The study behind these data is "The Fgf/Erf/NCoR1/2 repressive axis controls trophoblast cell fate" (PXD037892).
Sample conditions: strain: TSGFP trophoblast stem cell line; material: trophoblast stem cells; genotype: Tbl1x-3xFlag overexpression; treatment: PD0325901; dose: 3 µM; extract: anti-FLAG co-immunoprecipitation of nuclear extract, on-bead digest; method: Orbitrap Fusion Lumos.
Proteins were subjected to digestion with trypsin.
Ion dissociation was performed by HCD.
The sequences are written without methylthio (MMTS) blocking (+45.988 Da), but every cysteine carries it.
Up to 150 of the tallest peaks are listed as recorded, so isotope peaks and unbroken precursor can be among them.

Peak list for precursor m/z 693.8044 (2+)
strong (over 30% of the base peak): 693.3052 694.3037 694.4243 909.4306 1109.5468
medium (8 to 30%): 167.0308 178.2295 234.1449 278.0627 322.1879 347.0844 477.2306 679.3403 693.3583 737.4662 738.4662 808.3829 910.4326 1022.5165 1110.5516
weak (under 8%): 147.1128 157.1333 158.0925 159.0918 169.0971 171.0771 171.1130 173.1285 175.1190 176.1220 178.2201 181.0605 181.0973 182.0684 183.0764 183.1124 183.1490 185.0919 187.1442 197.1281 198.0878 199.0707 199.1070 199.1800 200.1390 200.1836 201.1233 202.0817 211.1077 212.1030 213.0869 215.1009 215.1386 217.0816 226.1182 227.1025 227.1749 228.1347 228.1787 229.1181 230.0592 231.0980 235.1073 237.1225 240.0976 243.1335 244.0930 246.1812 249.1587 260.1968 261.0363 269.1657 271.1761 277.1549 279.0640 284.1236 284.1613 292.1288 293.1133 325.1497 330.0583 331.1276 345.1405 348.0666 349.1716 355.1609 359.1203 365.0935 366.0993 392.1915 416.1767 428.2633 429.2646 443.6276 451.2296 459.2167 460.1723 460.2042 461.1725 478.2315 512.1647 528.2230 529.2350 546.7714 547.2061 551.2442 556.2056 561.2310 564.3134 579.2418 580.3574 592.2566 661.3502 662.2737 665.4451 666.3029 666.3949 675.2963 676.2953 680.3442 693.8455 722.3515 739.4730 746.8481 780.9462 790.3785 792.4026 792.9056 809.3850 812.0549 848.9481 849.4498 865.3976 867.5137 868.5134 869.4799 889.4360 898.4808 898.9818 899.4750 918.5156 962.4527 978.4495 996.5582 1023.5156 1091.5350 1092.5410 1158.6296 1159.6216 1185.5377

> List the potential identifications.
  CQSLTEDLEFR: 99%

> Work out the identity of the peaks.
158.0925  y1-17
173.1285  int(SL-28)
175.1190  y1
176.1220  y1 13C
183.1124  int(SL-18)
187.1442  int(LT-28)
197.1281  int(LT-18)
201.1233  int(SL)
213.0869  int(TE-18)
215.1386  int(LT)
229.1181  int(DL)
231.0980  int(TE)
243.1335  int(LE)
261.0363  b2-17
278.0627  b2
279.0640  b2 13C
322.1879  y2
347.0844  b3-18
348.0666  b3-17
365.0935  b3
366.0993  b3 13C
451.2296  y3
460.1723  b4-18
461.1725  b4-18 13C
564.3134  y4
679.3403  y5
680.3442  y5 13C
790.3785  y6-18
808.3829  y6
809.3850  y6 13C
909.4306  y7
910.4326  y7 13C
1022.5165  y8
1023.5156  y8 13C
1091.5350  y9-18
1092.5410  y9-18 13C
1109.5468  y9
1110.5516  y9 13C

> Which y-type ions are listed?
y1, y2, y3, y4, y5, y6, y7, y8 and y9.

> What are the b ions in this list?
b2 and b3.